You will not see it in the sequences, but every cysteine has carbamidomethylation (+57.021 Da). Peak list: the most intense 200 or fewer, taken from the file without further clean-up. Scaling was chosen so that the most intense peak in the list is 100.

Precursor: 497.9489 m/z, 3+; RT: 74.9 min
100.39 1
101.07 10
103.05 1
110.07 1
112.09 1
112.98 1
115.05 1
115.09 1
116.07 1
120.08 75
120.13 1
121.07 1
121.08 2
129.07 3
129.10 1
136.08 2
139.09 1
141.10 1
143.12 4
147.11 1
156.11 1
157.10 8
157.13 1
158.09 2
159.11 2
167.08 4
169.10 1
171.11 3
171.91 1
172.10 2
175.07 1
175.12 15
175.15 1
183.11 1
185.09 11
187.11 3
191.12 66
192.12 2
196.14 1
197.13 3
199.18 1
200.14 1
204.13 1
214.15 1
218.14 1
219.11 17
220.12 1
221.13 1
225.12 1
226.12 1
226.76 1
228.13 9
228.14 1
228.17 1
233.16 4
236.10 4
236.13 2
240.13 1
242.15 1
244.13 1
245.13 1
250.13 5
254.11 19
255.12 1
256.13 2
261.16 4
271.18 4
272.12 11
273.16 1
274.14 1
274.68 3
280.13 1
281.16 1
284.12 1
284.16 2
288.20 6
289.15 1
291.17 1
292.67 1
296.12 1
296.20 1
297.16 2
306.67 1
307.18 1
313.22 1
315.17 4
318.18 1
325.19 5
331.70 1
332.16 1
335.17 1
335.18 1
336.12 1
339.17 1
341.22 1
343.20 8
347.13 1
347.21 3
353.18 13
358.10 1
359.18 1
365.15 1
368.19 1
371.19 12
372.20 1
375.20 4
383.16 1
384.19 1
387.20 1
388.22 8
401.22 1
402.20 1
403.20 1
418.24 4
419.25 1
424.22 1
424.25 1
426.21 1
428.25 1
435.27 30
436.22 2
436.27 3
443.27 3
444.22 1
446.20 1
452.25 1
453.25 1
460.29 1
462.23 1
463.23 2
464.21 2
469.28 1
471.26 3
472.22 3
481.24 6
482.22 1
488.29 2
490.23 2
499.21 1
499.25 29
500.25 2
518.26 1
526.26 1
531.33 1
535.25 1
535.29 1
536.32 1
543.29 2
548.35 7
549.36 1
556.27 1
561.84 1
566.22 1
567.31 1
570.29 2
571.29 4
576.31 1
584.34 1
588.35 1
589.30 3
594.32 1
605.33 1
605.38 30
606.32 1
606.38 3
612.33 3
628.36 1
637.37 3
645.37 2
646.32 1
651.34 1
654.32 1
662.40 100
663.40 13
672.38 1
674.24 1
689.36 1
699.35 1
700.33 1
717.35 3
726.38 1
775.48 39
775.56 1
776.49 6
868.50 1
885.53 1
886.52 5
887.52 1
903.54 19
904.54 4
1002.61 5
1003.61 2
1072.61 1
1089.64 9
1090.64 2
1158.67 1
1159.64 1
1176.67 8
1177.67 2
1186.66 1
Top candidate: AFPSSVQIGGLFIR
Confidence: 0.99
Modified residues: none; Elemental formula: C70H110N18O18; Calculated monoisotopic mass: 1490.8245 Da; Error: +0.2 ppm; Share of listed intensity explained: 82%; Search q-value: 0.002; Peptide ends: one end was not made by the enzyme; Residues whose order the peaks leave open: A1-F2
Fragment matches: 662.40 y6, 120.08 immonium F, 191.12 a2, 775.48 y7, 435.27 y3, 605.38 y5, 499.25 PSSVQ internal, 254.11 PSS-H2O internal, 903.54 y8, 219.11 b2, 175.12 y1, 663.40 y6 13C, 371.19 PSSV internal, 272.12 PSS internal, 185.09 PS internal, 101.07 immonium Q, 228.13 VQ internal, 1089.64 y10, 1176.67 y11, 157.10 PS-CO internal, 548.35 y4, 288.20 y2, 776.49 y7 13C, 1002.61 y9, 886.52 y8-NH3, 375.20 GGLF internal, 167.08 PS-H2O internal, 571.29 b6-H2O, 904.54 y8 13C, 143.12 IG-CO internal, 233.16 LF-CO internal, 418.24 y3-NH3, 261.16 LF internal, 315.17 SVQ internal, 271.18 y2-NH3, 606.38 y5 13C, 274.68 y4++, 637.37 y12++, 589.30 b6, 436.27 y3 13C, 612.33 PSSVQI internal, 187.11 SV internal, 717.35 b7, 171.11 IG internal, 472.22 b5-H2O, 500.25 PSSVQ internal 13C, 159.11 SV-CO internal, 192.12 a2 13C, 645.37 y6-NH3, 1090.64 y10 13C, 121.08 immonium F 13C, 490.23 b5, 158.09 y1-NH3, 256.13 SSV-H2O internal, 297.16 SVQ-H2O internal, 1177.67 y11 13C, 1003.61 y9 13C, 402.20 SSVQ internal, 341.22 VQI internal, 1159.64 y11-NH3, 1072.61 y10-NH3, 689.36 a7, 318.18 GLF internal, 214.15 QI-CO internal, 169.10 SV-H2O internal, 699.35 b7-H2O, 887.52 y8-NH3 13C, 531.33 y4-NH3, 220.12 b2 13C, 218.14 y3++, 628.36 y12-H2O++, 200.14 VQ-CO internal, 372.20 PSSV internal 13C, 245.13 FP internal, 112.09 immonium R-NH3, 549.36 y4 13C, 1158.67 y11-H2O, 115.05 GG internal, 175.07 SS internal, 332.16 FPS internal, 255.12 PSS-H2O internal 13C, 588.35 y5-NH3, 419.25 y3-NH3 13C, 462.23 a5, 428.25 SVQI internal, 274.14 SSV internal, 242.15 QI internal, 700.33 b7-NH3, 331.70 y6++, 536.32 y10-H2O++, 403.20 SSVQ internal 13C

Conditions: Derived from Sus scrofa domesticus. Sample details: material: cerebellar synaptosome AMPA receptor complexes; treatment: GluA4 nanobody (Nb74) pull-down. Protease for the digest: trypsin. Recorded with HCD fragmentation (instrument: Q Exactive Plus).